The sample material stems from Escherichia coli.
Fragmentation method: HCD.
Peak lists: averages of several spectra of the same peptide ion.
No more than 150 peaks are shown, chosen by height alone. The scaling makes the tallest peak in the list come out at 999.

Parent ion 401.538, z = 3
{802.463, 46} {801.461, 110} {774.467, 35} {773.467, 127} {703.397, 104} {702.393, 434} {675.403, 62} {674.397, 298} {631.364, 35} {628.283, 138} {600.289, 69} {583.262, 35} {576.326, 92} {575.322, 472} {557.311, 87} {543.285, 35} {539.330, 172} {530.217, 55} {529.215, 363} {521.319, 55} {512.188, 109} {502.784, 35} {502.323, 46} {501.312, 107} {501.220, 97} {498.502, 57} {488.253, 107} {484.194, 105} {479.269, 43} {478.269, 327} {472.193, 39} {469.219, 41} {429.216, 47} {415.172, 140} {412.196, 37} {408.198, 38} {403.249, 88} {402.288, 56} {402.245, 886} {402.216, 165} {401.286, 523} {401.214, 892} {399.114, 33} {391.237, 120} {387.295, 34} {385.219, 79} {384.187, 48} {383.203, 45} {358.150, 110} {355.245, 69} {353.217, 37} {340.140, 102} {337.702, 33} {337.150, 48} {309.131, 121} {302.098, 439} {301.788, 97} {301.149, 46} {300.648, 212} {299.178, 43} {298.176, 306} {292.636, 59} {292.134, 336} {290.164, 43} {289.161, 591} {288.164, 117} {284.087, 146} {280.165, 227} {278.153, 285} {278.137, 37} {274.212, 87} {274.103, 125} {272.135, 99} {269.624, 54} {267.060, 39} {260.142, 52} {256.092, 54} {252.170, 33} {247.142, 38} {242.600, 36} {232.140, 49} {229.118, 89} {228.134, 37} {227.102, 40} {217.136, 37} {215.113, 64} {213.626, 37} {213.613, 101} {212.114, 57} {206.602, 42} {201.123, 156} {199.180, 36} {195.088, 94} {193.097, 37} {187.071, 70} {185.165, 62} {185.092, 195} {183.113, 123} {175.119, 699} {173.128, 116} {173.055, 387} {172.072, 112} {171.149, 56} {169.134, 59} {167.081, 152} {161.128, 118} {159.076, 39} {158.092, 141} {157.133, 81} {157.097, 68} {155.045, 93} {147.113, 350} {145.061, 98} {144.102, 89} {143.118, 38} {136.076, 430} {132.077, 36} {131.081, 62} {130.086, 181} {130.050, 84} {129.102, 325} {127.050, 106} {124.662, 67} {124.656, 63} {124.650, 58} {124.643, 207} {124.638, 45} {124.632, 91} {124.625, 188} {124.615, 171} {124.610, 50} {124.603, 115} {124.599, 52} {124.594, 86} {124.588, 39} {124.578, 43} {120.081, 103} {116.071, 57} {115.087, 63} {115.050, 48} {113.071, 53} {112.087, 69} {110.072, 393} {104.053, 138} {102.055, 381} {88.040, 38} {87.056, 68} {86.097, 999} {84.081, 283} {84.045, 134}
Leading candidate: GYHGNVPSLMK
Probability correct: 0.99
Modified residues: none | Calculated monoisotopic mass: 1201.5914 Da | Cleavages seen: 8 of 10 | Species: Escherichia coli
What each peak is: 147.113 -> y1+ | 278.153 -> y2+ | 391.237 -> y3+ | 478.269 -> y4+ | 575.322 -> y5+ | 288.164 -> y5++ | 337.702 -> y6++ | 358.150 -> b3+ | 415.172 -> b4+ | 529.215 -> b5+ | 628.283 -> b6+ | 129.102 -> y1-H2O+ | 130.086 -> y1-NH3+ | 260.142 -> y2-H2O+ | 557.311 -> y5-H2O+ | 340.140 -> b3-H2O+ | 512.188 -> b5-NH3+ | 193.097 -> a2+ | 501.220 -> a5+ | 600.289 -> a6+ | 280.165 -> internal PSL-H2O | 298.176 -> internal PSL | 309.131 -> internal HGN | 408.198 -> internal HGNV | 429.216 -> internal PSLM | 472.193 -> internal YHGN | 84.081 -> imm K-NH3 | 86.097 -> imm L/I | 87.056 -> imm N | 104.053 -> imm M | 110.072 -> imm H | 136.076 -> imm Y | 299.178 -> internal PSL iso1 | 479.269 -> y4+ iso1 | 530.217 -> b5+ iso1 | 576.326 -> y5+ iso1